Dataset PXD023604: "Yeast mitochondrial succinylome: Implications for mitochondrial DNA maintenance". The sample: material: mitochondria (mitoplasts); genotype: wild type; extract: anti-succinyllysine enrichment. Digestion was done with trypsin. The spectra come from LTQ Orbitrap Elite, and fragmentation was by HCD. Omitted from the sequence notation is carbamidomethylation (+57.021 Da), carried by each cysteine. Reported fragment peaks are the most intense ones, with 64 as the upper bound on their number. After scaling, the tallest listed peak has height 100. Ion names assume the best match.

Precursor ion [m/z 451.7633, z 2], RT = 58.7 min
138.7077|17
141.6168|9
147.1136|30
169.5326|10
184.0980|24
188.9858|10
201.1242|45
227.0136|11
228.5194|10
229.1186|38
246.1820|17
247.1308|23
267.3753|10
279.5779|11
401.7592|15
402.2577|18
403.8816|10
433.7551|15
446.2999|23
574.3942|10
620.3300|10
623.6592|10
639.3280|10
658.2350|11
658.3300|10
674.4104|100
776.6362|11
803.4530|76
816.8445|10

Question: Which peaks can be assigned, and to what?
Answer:
147.11  y1
201.12  a2
229.12  b2
246.18  y2
446.30  y4
674.41  y5
803.45  y6

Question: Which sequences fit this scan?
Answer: VEK[+100.0160]SIVK, confident

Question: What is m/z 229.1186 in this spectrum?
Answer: That peak, m/z 229.1186, is b2: the first 2 residues (VE), charge 1+.

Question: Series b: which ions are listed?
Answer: b2.

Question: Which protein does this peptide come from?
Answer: Ribosome-recycling factor, mitochondrial (RRF1, P38771), residues 224 to 230.

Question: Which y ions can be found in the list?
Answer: y1, y2, y4, y5 and y6.